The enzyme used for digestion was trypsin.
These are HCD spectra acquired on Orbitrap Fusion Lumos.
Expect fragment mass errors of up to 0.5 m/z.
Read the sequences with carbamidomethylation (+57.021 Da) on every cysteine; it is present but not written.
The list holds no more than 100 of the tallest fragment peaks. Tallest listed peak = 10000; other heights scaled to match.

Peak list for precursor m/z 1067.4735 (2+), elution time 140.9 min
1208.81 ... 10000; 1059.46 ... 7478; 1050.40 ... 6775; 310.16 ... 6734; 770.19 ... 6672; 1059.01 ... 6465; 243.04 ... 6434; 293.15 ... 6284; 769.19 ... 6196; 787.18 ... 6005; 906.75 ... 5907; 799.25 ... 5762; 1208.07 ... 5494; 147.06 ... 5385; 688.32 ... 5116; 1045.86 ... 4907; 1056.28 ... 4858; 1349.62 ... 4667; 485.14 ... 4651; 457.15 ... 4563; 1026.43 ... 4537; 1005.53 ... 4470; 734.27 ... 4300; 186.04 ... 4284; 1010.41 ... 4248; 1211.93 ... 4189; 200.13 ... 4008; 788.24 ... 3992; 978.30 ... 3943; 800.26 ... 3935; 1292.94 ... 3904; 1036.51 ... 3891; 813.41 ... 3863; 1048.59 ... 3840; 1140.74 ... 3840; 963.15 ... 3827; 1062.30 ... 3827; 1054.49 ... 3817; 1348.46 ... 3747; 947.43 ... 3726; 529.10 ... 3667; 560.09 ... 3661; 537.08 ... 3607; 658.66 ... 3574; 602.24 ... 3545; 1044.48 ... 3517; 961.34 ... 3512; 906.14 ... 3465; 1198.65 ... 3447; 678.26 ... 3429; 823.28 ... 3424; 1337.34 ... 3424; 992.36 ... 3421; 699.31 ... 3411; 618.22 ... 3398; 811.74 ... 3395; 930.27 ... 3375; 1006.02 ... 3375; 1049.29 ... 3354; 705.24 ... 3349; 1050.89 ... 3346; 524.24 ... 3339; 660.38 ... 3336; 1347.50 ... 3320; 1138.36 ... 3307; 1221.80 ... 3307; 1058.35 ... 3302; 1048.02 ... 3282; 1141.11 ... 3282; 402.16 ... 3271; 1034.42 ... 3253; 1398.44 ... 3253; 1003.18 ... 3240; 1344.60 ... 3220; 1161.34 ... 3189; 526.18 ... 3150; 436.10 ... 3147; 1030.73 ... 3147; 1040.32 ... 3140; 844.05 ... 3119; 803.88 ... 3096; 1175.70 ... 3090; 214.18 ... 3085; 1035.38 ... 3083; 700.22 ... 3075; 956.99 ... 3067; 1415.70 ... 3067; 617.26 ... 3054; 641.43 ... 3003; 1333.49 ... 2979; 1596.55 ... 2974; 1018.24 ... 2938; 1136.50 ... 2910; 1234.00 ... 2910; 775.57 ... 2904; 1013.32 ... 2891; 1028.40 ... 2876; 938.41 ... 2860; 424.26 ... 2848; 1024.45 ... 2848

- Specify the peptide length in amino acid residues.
  Number of residues: 20.

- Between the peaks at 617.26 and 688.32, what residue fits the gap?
  The difference is 71.06, which corresponds to alanine (A), residue mass 71.04.

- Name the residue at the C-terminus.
  That is tyrosine (Y).

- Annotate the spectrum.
  310.16  y2 +QY
424.26  y4 +GG
537.08  y5 +L
799.25  y7 +FD
1026.43  y9 +NL
1347.50  y12 +SSM[Oxidation]
200.13  b2 +AQ
617.26  b6
688.32  b7 +A
787.18  b8 +V
961.34  b10 +SS
1058.35  p-H2O++

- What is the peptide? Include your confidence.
  1. AQSSQDAVSSM[Oxidation]NLFDLGGQY, 0.99